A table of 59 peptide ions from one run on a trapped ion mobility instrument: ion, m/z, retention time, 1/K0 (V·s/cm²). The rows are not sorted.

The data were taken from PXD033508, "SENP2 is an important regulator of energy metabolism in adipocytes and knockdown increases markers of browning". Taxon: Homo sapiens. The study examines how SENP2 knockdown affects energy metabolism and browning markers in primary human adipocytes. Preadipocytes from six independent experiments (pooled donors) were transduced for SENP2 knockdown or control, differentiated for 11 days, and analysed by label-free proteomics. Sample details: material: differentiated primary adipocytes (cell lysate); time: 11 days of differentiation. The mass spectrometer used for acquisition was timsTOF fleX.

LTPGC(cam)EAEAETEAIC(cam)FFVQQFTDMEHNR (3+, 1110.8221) RT 80.2 min; 1/K0 = 1.202
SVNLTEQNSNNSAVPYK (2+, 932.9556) RT 16.4 min; 1/K0 = 1.081
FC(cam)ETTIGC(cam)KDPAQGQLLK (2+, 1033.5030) RT 24.6 min; 1/K0 = 1.164
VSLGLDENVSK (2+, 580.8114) RT 21.3 min; 1/K0 = 0.878
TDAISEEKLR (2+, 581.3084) RT 6.6 min; 1/K0 = 0.879
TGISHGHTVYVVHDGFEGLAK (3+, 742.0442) RT 22.5 min; 1/K0 = 0.978
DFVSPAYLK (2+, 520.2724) RT 34.0 min; 1/K0 = 0.832
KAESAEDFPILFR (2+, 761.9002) RT 48.2 min; 1/K0 = 1.014
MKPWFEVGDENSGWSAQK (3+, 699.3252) RT 45.0 min; 1/K0 = 0.846
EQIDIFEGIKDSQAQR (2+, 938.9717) RT 41.0 min; 1/K0 = 1.159
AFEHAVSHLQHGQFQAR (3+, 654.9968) RT 10.6 min; 1/K0 = 0.878
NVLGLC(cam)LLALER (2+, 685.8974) RT 70.4 min; 1/K0 = 0.969
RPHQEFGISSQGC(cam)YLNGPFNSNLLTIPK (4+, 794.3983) RT 54.5 min; 1/K0 = 0.832
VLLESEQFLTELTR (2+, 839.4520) RT 69.4 min; 1/K0 = 1.049
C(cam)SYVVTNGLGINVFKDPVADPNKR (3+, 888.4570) RT 45.6 min; 1/K0 = 1.125
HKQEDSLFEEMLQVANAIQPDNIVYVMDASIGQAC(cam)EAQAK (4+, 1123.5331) RT 80.5 min; 1/K0 = 0.994
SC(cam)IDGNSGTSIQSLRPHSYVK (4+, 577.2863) RT 19.5 min; 1/K0 = 0.870
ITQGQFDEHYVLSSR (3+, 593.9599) RT 26.1 min; 1/K0 = 0.815
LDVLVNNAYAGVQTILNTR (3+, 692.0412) RT 74.7 min; 1/K0 = 0.943
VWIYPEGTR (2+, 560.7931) RT 30.5 min; 1/K0 = 0.879
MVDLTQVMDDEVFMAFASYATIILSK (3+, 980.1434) RT 82.3 min; 1/K0 = 1.131
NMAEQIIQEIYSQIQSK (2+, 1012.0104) RT 80.3 min; 1/K0 = 1.238
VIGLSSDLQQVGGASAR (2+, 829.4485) RT 34.1 min; 1/K0 = 1.042
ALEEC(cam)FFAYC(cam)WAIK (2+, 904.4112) RT 71.9 min; 1/K0 = 1.073
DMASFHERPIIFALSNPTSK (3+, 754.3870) RT 49.0 min; 1/K0 = 0.919
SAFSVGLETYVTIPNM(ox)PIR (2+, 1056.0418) RT 62.0 min; 1/K0 = 1.161
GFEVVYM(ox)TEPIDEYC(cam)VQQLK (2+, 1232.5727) RT 52.9 min; 1/K0 = 1.284
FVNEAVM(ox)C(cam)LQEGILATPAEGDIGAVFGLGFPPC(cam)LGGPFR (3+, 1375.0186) RT 80.4 min; 1/K0 = 1.193
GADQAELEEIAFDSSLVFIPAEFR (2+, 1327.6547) RT 80.4 min; 1/K0 = 1.353
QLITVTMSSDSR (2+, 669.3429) RT 26.3 min; 1/K0 = 0.946
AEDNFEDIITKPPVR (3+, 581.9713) RT 38.4 min; 1/K0 = 0.880
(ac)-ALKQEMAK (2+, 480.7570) RT 7.4 min; 1/K0 = 0.842
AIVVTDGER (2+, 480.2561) RT 6.7 min; 1/K0 = 0.799
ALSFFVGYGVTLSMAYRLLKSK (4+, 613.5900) RT 79.5 min; 1/K0 = 0.872
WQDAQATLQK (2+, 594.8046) RT 10.6 min; 1/K0 = 0.894
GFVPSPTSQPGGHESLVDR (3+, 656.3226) RT 23.2 min; 1/K0 = 0.836
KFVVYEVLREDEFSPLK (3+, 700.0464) RT 54.1 min; 1/K0 = 0.865
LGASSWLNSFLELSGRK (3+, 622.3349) RT 77.1 min; 1/K0 = 0.847
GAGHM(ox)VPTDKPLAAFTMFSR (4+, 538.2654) RT 44.8 min; 1/K0 = 0.821
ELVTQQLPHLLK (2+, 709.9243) RT 38.7 min; 1/K0 = 1.024
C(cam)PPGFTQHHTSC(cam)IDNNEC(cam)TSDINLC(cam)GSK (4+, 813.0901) RT 19.5 min; 1/K0 = 0.916
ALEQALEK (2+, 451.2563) RT 8.2 min; 1/K0 = 0.776
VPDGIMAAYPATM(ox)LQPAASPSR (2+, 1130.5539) RT 41.8 min; 1/K0 = 1.222
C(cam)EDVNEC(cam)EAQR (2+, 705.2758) RT 4.9 min; 1/K0 = 0.910
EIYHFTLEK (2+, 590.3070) RT 28.2 min; 1/K0 = 0.890
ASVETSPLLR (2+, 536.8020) RT 20.5 min; 1/K0 = 0.852
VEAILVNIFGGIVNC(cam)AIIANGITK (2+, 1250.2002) RT 80.8 min; 1/K0 = 1.371
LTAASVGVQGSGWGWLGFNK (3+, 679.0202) RT 67.4 min; 1/K0 = 0.926
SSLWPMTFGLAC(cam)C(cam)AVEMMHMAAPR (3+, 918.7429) RT 80.2 min; 1/K0 = 1.066
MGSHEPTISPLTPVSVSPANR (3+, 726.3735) RT 31.2 min; 1/K0 = 0.878
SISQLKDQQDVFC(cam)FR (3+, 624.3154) RT 38.4 min; 1/K0 = 0.844
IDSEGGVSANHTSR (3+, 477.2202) RT 4.5 min; 1/K0 = 0.803
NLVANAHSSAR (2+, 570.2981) RT 4.7 min; 1/K0 = 0.875
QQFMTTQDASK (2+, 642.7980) RT 6.9 min; 1/K0 = 0.908
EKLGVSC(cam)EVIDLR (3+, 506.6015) RT 31.7 min; 1/K0 = 0.795
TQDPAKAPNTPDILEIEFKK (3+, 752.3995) RT 39.0 min; 1/K0 = 0.914
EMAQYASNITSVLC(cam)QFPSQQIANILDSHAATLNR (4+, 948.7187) RT 79.4 min; 1/K0 = 1.107
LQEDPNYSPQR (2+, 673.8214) RT 6.8 min; 1/K0 = 0.913
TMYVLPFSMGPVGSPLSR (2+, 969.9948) RT 73.5 min; 1/K0 = 1.097